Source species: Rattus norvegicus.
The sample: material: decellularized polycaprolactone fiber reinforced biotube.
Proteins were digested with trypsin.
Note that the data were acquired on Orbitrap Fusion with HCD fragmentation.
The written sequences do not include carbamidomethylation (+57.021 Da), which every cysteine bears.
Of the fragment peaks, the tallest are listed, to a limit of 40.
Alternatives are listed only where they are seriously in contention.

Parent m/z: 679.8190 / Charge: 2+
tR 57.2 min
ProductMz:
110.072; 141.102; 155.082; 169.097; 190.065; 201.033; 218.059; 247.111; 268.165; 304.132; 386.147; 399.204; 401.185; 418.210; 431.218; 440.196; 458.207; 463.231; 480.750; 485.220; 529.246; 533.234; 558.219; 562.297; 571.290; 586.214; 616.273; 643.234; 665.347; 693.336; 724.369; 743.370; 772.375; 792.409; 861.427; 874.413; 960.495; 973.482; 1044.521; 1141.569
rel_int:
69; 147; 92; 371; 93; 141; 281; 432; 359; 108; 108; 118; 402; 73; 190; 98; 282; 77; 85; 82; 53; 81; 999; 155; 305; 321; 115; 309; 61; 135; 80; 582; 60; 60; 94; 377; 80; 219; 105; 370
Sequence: GCPAVMPIDHVY
Probability correct: 90%
Alternatives: -
Mods: only the fixed ones
Formula: C60H91N15O17S2
Calculated monoisotopic mass: 1357.6159 Da
Matched intensity: 42%
Precursor neutral mass: 1357.623 Da
Order not shown by the fragments: G1-C2, P7-I8, H10-Y12
Labelled peaks:
y_3 418.210
y_4 533.234
y_6 743.370
y_7 874.413
y_8 973.482
y_9 1044.521
y_10 1141.569
y_10^2 571.290
b_2 218.059
b_4 386.147
b_5 485.220
a_2 190.065
int(PAV) 268.165
int(PAVM) 399.204
int(PIDH) 463.231
int(PIDHV) 562.297
imm(H) 110.072